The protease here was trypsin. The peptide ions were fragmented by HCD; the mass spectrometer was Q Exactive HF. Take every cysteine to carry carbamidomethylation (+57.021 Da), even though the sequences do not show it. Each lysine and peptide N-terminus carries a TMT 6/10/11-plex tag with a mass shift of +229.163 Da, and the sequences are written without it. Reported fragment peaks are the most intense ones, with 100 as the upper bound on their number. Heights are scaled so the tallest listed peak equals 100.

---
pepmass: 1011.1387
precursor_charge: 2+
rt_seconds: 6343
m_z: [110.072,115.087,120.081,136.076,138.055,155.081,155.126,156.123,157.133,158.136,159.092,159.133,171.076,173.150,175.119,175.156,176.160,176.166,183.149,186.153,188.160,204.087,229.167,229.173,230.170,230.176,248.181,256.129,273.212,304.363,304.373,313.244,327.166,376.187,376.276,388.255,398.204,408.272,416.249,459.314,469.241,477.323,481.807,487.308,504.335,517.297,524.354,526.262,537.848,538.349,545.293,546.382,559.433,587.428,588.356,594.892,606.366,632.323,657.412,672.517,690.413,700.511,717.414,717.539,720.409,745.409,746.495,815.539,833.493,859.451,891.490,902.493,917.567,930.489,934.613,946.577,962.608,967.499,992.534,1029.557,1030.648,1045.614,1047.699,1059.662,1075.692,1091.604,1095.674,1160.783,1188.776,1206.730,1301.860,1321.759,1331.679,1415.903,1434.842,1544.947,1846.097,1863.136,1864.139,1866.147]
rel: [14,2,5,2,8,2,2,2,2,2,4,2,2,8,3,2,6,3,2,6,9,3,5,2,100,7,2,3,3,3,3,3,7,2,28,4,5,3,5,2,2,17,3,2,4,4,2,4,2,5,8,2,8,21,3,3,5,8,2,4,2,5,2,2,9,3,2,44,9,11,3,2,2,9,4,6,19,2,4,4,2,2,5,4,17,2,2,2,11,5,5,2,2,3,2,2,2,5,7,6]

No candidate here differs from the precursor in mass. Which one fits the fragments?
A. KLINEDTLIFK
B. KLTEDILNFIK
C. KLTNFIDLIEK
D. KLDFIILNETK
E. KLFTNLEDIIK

Answer: D
Matched b and y ions stand at 5 for A, 6 for B, 5 for C, 21 for D and 5 for E.

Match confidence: 0.99
Identified fragments:
mz,ion
230.17,intact tag
815.54,b3
376.28,y1
587.43,b1
962.61,b4
1075.69,b5
477.32,y2
1188.78,b6
720.41,y4
833.49,y5
559.43,a1
946.58,y6
538.35,b5²⁺
1047.70,a5
700.51,b2
606.37,y3
1206.73,y8
120.08,imm F
1301.86,b7
934.61,a4
1059.66,y7
672.52,a2
1415.90,b8
594.89,b6²⁺
588.36,y3-H2O
1160.78,a6
1544.95,b9
1434.84,y10
1321.76,y9
459.31,y2-H2O
376.19,LDF internal